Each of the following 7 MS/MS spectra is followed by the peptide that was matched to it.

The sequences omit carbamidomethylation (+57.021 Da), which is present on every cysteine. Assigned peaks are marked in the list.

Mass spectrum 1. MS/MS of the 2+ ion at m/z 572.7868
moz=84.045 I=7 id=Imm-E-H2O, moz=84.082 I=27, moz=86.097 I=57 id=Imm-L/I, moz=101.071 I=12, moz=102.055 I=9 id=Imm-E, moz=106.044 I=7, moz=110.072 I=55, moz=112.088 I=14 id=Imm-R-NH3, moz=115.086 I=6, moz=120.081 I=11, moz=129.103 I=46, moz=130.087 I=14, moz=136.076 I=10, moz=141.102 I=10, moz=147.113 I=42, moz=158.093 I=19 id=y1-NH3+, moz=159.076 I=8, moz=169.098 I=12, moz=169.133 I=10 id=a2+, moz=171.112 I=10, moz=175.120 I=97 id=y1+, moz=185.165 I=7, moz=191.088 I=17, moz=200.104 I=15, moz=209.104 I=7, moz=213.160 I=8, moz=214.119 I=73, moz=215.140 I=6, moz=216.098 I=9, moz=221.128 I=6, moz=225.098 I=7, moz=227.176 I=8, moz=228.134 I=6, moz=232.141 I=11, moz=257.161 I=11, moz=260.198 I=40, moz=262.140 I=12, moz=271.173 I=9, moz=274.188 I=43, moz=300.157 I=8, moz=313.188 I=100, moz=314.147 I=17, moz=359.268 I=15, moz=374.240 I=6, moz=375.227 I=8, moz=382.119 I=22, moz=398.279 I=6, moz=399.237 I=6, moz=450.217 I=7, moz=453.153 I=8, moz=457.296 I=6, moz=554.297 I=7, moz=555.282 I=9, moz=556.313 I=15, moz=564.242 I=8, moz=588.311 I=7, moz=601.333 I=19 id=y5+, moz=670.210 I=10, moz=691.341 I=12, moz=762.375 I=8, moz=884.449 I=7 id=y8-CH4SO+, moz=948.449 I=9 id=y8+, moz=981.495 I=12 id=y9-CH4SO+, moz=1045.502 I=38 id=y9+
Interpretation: VPAM(ox)EPELSR (0.90)

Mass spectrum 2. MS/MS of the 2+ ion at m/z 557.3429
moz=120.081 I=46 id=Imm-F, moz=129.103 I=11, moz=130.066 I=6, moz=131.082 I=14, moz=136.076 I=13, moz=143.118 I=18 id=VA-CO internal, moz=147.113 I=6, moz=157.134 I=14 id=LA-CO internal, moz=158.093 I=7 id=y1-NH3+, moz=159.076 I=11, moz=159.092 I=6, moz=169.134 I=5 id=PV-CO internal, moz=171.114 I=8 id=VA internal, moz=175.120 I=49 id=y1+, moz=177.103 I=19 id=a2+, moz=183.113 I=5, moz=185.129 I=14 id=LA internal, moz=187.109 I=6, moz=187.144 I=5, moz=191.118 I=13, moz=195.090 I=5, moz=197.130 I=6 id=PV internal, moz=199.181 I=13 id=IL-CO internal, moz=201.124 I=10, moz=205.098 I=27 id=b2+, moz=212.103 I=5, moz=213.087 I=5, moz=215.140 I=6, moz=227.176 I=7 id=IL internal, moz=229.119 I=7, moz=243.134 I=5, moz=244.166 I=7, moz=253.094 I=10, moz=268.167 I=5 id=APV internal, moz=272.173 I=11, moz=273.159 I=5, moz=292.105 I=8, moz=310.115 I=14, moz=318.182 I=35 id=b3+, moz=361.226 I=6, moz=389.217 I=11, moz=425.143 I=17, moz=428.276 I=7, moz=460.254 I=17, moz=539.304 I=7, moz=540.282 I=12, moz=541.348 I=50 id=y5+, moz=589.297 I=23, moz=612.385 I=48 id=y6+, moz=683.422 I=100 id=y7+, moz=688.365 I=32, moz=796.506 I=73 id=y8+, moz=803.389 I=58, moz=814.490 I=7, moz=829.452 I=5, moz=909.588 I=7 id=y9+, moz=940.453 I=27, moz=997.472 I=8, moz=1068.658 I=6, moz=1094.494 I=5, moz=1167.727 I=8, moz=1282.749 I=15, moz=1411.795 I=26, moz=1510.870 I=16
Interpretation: GFILAAPVAVR (0.99)

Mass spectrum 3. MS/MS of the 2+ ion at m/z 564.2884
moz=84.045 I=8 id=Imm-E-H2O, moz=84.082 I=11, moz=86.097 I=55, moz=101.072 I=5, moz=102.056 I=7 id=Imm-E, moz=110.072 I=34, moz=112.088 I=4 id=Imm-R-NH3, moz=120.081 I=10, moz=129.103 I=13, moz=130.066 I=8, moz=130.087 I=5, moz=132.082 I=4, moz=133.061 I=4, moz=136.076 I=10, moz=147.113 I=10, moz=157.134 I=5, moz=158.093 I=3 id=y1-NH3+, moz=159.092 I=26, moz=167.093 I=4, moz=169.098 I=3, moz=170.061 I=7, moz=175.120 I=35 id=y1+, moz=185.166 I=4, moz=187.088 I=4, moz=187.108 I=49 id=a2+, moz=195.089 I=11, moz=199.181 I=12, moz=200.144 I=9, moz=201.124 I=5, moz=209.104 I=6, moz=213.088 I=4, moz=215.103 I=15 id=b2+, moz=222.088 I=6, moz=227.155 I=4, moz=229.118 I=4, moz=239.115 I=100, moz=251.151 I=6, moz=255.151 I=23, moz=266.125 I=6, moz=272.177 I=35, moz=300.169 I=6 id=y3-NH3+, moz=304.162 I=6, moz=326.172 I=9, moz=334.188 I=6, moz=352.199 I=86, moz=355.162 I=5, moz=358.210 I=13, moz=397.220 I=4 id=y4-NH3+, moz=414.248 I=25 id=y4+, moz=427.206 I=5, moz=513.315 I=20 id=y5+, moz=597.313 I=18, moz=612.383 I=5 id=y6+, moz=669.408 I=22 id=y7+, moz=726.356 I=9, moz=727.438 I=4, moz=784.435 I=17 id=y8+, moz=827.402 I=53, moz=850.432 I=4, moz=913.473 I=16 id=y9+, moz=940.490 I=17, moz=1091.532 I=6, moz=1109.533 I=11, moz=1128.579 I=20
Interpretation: DVEDGVVPAAR (0.99)

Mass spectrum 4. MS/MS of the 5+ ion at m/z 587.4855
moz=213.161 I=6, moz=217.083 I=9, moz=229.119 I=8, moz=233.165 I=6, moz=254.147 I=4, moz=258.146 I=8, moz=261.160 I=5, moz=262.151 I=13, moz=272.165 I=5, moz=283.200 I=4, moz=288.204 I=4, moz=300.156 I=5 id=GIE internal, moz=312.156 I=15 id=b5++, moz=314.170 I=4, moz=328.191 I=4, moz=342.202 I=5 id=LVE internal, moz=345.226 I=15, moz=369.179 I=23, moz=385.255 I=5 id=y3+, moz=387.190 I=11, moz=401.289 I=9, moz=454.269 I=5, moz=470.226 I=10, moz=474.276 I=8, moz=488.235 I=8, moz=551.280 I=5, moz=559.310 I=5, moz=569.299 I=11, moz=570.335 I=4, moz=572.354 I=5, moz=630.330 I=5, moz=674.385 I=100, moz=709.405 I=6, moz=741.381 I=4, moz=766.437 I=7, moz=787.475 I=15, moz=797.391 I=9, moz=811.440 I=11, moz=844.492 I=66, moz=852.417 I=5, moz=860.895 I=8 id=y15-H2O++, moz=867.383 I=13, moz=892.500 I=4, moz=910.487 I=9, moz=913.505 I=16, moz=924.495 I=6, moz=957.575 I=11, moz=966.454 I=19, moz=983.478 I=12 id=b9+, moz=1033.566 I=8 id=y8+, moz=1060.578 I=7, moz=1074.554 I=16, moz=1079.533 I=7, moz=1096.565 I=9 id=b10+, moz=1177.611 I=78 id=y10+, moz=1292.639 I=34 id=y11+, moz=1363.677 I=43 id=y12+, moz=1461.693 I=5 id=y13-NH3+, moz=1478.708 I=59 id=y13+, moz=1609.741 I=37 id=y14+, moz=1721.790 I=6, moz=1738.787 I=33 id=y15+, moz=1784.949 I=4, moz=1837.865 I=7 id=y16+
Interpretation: WGIEHGFGVLVEMDADGSHRPEELPR (0.90)

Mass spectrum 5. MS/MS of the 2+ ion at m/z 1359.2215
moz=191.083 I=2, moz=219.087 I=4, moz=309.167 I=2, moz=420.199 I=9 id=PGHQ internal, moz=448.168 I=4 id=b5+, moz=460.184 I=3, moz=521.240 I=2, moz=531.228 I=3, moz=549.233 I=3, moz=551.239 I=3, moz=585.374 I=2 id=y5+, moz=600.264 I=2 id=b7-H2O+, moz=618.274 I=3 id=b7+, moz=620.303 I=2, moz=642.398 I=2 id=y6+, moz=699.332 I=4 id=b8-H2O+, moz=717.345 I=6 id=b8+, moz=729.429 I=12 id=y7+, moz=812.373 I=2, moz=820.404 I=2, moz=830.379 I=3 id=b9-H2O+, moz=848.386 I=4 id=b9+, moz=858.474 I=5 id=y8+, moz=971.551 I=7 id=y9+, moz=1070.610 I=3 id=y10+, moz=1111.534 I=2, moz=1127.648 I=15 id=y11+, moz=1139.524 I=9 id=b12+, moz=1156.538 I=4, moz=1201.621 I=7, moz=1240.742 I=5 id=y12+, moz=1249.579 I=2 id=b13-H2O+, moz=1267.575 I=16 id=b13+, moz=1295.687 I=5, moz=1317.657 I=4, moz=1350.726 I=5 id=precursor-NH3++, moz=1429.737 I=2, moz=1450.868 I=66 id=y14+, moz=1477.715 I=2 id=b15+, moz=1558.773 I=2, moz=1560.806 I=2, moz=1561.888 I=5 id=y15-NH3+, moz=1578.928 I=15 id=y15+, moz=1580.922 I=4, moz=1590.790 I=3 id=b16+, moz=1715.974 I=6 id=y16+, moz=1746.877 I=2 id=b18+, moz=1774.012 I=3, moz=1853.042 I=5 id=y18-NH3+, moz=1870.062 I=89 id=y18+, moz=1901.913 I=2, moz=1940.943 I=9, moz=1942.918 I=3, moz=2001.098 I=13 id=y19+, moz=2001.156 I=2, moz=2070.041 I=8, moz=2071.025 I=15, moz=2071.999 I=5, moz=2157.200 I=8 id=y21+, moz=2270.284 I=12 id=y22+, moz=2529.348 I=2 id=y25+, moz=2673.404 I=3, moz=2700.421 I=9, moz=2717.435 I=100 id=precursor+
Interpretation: TSSGDIGVMPGHQPLLGVLESGPVTIR (0.99)

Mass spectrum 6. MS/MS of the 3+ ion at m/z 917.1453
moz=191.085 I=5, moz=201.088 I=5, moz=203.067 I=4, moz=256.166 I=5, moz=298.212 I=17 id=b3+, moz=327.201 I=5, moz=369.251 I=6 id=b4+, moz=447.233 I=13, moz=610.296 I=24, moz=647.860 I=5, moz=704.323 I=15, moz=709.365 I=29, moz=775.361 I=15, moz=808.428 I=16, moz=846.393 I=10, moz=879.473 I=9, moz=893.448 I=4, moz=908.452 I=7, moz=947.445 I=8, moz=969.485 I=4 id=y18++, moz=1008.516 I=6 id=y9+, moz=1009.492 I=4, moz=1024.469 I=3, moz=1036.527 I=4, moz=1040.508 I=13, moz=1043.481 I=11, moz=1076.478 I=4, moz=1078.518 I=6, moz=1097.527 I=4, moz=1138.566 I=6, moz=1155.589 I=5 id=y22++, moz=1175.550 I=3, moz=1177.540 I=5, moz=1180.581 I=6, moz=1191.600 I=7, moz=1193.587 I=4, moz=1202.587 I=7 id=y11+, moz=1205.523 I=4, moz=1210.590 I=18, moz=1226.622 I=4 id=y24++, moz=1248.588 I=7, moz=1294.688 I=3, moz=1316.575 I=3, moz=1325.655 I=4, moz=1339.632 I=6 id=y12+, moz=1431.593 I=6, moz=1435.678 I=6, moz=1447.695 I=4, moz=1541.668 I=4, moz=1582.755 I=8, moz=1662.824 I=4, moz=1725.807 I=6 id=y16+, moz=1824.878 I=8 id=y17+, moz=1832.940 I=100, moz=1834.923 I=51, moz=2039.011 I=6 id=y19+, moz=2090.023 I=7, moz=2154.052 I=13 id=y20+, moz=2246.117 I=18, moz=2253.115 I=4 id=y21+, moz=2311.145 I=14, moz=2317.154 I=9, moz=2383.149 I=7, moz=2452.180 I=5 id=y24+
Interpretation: ALLAAGVDTLVVDTAHGHQESM(ox)ISAVK (0.90)

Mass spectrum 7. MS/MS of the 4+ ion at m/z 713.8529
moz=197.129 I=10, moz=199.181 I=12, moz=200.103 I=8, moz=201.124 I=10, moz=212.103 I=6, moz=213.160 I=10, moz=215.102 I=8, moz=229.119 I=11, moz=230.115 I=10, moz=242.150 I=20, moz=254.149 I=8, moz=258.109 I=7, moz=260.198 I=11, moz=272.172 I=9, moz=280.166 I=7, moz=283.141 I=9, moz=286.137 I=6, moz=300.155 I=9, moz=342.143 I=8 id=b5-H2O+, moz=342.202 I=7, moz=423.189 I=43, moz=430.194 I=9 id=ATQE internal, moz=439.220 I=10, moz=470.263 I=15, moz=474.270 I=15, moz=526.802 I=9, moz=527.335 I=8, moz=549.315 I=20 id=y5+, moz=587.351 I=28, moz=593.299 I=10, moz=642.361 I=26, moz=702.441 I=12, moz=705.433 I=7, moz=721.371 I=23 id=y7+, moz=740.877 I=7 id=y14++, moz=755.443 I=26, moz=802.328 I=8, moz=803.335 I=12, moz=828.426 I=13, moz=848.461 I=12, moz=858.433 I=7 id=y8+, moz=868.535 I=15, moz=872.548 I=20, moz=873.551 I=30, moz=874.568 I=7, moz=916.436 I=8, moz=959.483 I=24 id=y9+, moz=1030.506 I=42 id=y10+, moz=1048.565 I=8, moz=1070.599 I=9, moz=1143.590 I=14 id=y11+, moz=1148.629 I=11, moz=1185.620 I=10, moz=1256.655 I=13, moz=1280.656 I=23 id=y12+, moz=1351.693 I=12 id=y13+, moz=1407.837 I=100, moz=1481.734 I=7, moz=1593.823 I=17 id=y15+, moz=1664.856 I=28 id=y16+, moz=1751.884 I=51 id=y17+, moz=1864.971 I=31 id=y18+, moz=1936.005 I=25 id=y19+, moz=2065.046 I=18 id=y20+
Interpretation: GSGSAQATQEALSALEAHIATHGDGFLRG (0.99)

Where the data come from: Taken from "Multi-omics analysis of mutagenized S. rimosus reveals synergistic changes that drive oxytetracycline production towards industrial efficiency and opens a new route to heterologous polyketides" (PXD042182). Sample species: Streptomyces rimosus subsp. rimosus. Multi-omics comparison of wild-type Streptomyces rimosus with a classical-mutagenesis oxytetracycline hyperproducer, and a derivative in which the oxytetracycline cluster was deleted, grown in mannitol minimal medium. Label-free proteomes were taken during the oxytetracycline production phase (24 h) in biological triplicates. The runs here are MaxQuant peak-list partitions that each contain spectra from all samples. Digestion enzyme: trypsin. Instrument used: Q Exactive HF. Peaks come from MaxQuant's processed lists, in which most multiply charged fragments are given as 1+.